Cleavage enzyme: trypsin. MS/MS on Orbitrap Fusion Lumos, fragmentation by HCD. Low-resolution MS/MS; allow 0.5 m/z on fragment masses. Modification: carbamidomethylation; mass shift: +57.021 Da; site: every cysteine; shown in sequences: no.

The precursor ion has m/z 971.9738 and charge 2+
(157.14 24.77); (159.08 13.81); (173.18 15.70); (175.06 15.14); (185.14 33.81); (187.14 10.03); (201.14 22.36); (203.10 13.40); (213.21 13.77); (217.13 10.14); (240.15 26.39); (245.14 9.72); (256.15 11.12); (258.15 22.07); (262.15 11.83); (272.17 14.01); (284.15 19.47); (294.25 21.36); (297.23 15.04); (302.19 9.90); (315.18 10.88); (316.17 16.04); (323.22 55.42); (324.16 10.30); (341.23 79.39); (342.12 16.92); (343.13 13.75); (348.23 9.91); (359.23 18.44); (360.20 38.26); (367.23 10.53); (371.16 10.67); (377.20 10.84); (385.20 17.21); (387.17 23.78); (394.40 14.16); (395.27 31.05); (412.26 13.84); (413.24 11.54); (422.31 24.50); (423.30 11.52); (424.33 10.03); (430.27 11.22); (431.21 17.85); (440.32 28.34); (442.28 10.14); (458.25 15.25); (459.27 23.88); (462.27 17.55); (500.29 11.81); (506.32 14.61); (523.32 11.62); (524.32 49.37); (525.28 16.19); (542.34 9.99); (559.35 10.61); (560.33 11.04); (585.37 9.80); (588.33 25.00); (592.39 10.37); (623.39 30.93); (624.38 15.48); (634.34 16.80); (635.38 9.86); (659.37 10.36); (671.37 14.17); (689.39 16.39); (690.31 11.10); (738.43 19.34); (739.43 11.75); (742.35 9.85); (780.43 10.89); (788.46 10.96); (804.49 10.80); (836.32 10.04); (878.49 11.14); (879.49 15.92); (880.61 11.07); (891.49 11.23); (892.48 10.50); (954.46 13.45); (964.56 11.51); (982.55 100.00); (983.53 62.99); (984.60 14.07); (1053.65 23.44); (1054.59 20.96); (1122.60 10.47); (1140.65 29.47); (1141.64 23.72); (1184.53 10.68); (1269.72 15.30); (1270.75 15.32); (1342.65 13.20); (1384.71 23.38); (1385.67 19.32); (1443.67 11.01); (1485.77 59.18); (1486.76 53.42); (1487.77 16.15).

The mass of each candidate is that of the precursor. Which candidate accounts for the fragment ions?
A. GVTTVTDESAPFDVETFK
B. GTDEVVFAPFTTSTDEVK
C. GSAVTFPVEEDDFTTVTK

Answer: A
Series b and y, matched ions: 17 for A, 5 for B and 3 for C.

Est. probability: 99%
Labelled peaks: b2 157.14 | b3-H2O 240.15 | b3 258.15 | y2 294.25 | b4-H2O 341.23 | b4 359.23 | y3 395.27 | a5 430.27 | b5-H2O 440.32 | b5 458.25 | y4-H2O 506.32 | y4 524.32 | y4 M+1 525.28 | b6 559.35 | y5 623.39 | y5 M+1 624.38 | y6 738.43 | y6 M+1 739.43 | y8-H2O 964.56 | y8 982.55 | y8 M+1 983.53 | y9 1053.65 | y10-H2O 1122.60 | y10 1140.65 | y10 M+1 1141.64 | y11 1269.72 | y11 M+1 1270.75 | y12 1384.71 | y12 M+1 1385.67 | y13 1485.77 | y13 M+1 1486.76